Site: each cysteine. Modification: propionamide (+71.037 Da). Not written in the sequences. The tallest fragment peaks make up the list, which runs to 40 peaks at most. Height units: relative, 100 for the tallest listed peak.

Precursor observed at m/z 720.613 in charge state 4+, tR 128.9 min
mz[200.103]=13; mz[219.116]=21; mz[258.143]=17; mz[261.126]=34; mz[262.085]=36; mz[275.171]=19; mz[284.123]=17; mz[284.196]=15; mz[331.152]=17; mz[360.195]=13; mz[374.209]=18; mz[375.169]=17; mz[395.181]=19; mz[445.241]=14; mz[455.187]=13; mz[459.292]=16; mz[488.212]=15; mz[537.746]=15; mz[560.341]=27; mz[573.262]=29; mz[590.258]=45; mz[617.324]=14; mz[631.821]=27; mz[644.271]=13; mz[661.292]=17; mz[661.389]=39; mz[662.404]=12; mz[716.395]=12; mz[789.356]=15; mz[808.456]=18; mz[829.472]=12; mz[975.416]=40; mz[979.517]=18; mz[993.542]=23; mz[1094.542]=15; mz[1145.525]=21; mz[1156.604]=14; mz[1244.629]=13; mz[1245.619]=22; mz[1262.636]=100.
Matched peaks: 275.171 [y(2)], 459.292 [y(4)], 560.341 [y(5)], 661.389 [y(6)], 808.456 [y(7)], 979.517 [y(9)], 1094.542 [y(10)], 1262.636 [y(12)], 631.821 [y(12) 2+], 262.085 [b(2)], 375.169 [b(3)], 590.258 [b(6)], 661.292 [b(7)], 789.356 [b(8)], 975.416 [b(10)], 1145.525 [b(12)], 258.143 [y(2)-NH3], 1244.629 [y(12)-H2O], 1245.619 [y(12)-NH3], 644.271 [b(7)-NH3], 200.103 [AQ internal], 261.126 [M(ox)I internal], 284.123 [PAD internal], 284.196 [VAL internal], 360.195 [LM(ox)V internal], 374.209 [LLM(ox) internal], 455.187 [PADGN internal]
Peptide candidates:
  NM(ox)ISGAAQADVALLM(ox)VPADGNFTTAIQK	99%
Modified residues: oxidation on M2 and oxidation on M15; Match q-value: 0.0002; From protein: Tr-type G domain-containing protein (PANT1444_LOCUS10410, A0A7S0ELL7); Residues whose order the peaks leave open: N1-M2, S4-A6, A9-D10, V11-A12, L13-V16, P17-A18, G20-N21, A25-I26, Q27-K28

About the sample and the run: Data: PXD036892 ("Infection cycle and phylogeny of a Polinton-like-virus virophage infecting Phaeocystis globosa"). The study isolates and characterises a virophage (PgVV-14T) that co-infects the alga Phaeocystis globosa together with the giant virus PgV-14T. Proteomics was done on purified viral particles, a virophage-only lysate, and infected versus control cells at early, middle and late infection (4, 6 and 8 h). Viral lysates: SDS lysis, SDS-PAGE and in-gel trypsin digestion, 60 min gradient. Cells: SDS lysis, bead beating and sonication, S-Trap in-solution trypsin digestion, 120 min gradient. Nano-LC-MS/MS on Q Exactive Plus or HF, positive mode, data-dependent HCD. Conditions of this sample: method: Q Exactive HF. For digestion, trypsin was used. For these spectra the fragmentation method was HCD.